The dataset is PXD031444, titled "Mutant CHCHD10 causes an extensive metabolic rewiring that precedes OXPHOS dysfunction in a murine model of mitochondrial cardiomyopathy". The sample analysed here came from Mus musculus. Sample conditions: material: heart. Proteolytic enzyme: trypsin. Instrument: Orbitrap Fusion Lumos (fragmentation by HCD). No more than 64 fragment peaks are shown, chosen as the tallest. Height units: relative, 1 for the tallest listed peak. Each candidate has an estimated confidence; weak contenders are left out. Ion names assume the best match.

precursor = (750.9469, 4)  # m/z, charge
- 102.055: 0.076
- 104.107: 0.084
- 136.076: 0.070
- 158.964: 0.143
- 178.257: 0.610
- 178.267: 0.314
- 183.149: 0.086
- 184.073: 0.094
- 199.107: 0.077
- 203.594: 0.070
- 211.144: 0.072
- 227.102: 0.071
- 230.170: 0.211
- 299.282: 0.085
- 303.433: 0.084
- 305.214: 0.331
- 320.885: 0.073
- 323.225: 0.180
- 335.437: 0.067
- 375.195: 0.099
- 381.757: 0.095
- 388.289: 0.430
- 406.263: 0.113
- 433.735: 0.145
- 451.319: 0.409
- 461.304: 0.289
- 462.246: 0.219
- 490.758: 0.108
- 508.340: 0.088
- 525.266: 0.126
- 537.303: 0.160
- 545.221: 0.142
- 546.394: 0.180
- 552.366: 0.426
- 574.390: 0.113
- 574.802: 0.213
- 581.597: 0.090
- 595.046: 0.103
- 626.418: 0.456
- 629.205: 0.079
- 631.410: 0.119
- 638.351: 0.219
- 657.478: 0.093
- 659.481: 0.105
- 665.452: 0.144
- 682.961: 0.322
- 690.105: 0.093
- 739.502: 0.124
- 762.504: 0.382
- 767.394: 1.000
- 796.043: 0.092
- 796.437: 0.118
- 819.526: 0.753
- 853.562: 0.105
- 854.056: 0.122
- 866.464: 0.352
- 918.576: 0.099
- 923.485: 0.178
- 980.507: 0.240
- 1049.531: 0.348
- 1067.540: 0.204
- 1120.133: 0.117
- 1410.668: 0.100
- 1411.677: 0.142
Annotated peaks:
451.319	y1 +K(tmtpro)
552.366	y2 +T
665.452	y3 +I
762.504	y4 +P
381.757	y4 2+
819.526	y5 +G
626.418	y6 2+ +K(tmtpro)
682.961	y7 2+ +L
739.502	y8 2+ +I
796.043	y9 2+ +L
853.562	y10 2+ +D
406.263	b1 +(tmtpro)-T
537.303	b2 +M
638.351	b3 +T
767.394	b4 +E
866.464	b5 +V
923.485	b6 +G
980.507	b7 +G
1067.540	b8 +S
1410.668	b11 +VED
1120.133	b16 2+
1049.531	b8-H2O
183.149	int. PI-CO
211.144	int. PI
546.394	int. LK(tmtpro)
659.481	int. ILK(tmtpro)
102.055	imm(E)
305.214	intact tag
854.056	y10 2+ isotope
1411.677	b11 isotope
Ranked matches:
  (tmtpro)-TMTEVGGSVEDLILK(tmtpro)GPITK(tmtpro) (secure, 99%)
Formula: C115[13C]21H233N25[15N]6O40S
Calculated monoisotopic mass: 2999.7398 Da
Matched intensity: 60%
Cleavages seen: 18 of 19
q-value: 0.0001
Protein: Cathepsin D (Ctsd, P18242)
Organism: Mus musculus
Order not fixed by the main ion series: V9-E10